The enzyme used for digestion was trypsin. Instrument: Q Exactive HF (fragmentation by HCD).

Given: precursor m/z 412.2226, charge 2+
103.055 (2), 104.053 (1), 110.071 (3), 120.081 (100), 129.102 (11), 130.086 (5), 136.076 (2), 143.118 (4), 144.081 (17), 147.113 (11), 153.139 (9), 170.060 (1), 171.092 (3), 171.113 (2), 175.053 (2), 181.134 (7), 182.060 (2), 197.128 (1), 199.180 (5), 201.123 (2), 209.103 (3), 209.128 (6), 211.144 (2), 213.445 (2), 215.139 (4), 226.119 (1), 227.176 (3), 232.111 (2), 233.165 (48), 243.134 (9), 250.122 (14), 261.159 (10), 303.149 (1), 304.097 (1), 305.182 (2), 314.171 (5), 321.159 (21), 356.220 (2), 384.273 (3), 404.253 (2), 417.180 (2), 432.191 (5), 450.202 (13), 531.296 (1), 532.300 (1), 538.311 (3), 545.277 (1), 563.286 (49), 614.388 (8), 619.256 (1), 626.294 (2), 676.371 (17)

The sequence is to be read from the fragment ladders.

The precursor at m/z 412.2226 with charge 2+ has a neutral mass of 822.431 Da.

We read the y series from the C-terminus, starting from water plus a proton (19.018):
y1 147.113: +128.095 = K
y2 250.122: +103.009 = C
y3 321.159: +71.037 = A
y4 450.202: +129.043 = E
y5 563.286: +113.084 = L/I
y6 676.371: +113.085 = L/I
From the last y ion up to MH+: 147.07 = F

Peptide matched to the spectrum: FLLEACK, computed mass 822.431 Da. The steps do not tell L from I, so the letters chosen there are not shown by the ladders.

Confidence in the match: very high
Peaks accounted for: 120.081 -> Imm-F, 129.102 -> y1-H2O, 130.086 -> y1-NH3, 147.113 -> y1, 175.053 -> int. AC, 199.180 -> int. LL-CO, 215.139 -> int. LE-CO, 227.176 -> int. LL, 232.111 -> y2-H2O, 233.165 -> a2, 243.134 -> int. LE, 250.122 -> y2, 261.159 -> b2, 303.149 -> y3-H2O, 304.097 -> int. EAC, 314.171 -> int. LEA, 321.159 -> y3, 356.220 -> int. LLE, 417.180 -> int. LEAC, 432.191 -> y4-H2O, 450.202 -> y4, 545.277 -> y5-H2O, 563.286 -> y5, 676.371 -> y6